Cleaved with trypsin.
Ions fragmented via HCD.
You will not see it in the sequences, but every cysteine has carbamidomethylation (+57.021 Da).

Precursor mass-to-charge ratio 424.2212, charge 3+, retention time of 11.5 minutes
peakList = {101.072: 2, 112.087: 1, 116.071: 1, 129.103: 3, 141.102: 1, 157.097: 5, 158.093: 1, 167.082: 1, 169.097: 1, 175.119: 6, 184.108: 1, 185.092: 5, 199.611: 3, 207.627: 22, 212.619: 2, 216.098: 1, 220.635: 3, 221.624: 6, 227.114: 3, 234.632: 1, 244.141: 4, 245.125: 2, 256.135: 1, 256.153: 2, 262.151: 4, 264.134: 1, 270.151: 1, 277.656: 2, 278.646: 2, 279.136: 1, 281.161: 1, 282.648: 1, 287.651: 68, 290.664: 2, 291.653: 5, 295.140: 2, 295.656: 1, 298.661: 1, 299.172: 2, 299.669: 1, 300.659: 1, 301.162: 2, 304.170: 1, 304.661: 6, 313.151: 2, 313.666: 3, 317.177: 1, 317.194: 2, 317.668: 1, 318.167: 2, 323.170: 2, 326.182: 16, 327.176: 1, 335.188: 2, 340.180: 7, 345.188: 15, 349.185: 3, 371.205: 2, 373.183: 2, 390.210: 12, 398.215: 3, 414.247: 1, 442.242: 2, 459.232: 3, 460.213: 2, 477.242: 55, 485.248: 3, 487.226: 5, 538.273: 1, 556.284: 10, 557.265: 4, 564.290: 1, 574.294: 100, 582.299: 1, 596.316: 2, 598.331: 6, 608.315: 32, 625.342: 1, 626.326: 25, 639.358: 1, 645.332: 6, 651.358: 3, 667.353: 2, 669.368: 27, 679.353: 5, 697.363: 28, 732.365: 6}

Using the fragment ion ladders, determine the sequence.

A precursor at m/z 424.2212 with charge 3+ means a neutral mass of 1269.642 Da.

y series | from C-terminus | start H2O + H+ (19.018):
y1 175.119: +156.101 = R
y2 262.151: +87.032 = S
y3 390.210: +128.059 = Q
y4 477.242: +87.032 = S
y5 574.294: +97.052 = P
y6 645.332: +71.038 = A
y7 732.365: +87.033 = S
Spacing between the final y ion and MH+: 538.28 = a gap, not read here

The b series is read from the N-terminus and starts from a proton (1.007):
b2 244.141: +243.134 = maybe D + K, or R + S; order not shown
b3 345.188: +101.047 = T
b4 442.242: +97.054 = P
b6 626.326: +184.084 = maybe P + S; order not shown
b7 697.363: +71.037 = A

From b 442.242, y 732.365 and the neutral mass: 97.05 = P

Together the steps give <243.134>TPPSAPSQSR, with each open stretch written as its mass.

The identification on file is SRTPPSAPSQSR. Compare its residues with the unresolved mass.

The gap of 243.134 is SR, calculated 243.133.
The peptide's calculated mass is 1269.643 Da.

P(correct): 0.99
Identified fragments:
mz,ion
574.29,y5
287.65,y5^2
477.24,y4
608.32,b6-18
697.36,b7
669.37,a7
626.33,b6
345.19,b3
390.21,y3
556.28,y5-18
340.18,b7-18^2
732.37,y7
221.62,b4^2
175.12,y1
304.66,b6-18^2
645.33,y6
598.33,a6
679.35,b7-18
157.10,internal-PS-28
185.09,internal-PS
244.14,b2
262.15,y2
557.27,y5-17
459.23,y4-18
349.19,b7^2
227.11,b2-17
313.67,b6^2
278.65,y5-18^2
295.14,internal-PSQ-18
460.21,y4-17
317.19,a3
373.18,y3-17
101.07,Q immonium
245.13,y2-17
442.24,b4
212.62,b4-18^2
323.17,y6^2
313.15,internal-PSQ
216.10,internal-SQ
270.15,b5^2
141.10,internal-AP-28
158.09,y1-17
167.08,internal-PS-18
279.14,y5-17^2
112.09,R-17 immonium
327.18,b3-18
169.10,internal-AP
414.25,a4